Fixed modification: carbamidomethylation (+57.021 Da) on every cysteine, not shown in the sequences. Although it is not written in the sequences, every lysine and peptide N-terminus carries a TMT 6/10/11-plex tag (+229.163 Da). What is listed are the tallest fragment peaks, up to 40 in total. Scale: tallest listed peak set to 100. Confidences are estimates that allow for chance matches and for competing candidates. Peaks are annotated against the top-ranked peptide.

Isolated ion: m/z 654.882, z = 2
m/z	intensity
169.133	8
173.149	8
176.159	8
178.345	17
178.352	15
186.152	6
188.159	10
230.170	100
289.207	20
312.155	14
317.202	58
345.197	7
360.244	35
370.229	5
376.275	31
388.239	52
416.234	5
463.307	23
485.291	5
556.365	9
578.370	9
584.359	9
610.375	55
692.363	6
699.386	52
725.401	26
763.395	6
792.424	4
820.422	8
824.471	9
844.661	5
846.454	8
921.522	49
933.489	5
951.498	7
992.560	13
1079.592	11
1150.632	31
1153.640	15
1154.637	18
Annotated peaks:
230.17 → whole tag
289.21 → a1
312.16 → int PVD
317.20 → b1
360.24 → a2
370.23 → b2-H2O
376.28 → y1
388.24 → b2
463.31 → y2
485.29 → b3
556.37 → a4
584.36 → b4
610.38 → y3
699.39 → b5
725.40 → y4
824.47 → y5
846.45 → b6
921.52 → y6
933.49 → b7
992.56 → y7
Ranked matches:
* SAPVDFSK (secure)
Modifications: only the fixed ones
Chemical formula: C54[13C]8H99N11[15N]2O17
Intensity explained: 74%
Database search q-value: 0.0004
Source protein: LRP chaperone MESD (MESD, Q14696)
Location: 88-95
Taxon: Homo sapiens
Precursor neutral mass: 1307.749 Da
Peptide ends: one end was not made by the enzyme
Residues whose order the peaks leave open: none

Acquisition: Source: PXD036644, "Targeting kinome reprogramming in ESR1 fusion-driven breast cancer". The study's record names Homo sapiens and Mus musculus. Cryo-pulverized tumors lysed in 8M urea, LysC/trypsin digested, TMT11 labelled, high-pH RP fractionated (96 to 25 fractions); Fe-NTA phosphopeptide enrichment; Easy-nLC 1200 with Orbitrap Fusion Lumos, HCD. The protein sample was treated with trypsin for digestion. Precursor fragmentation: HCD.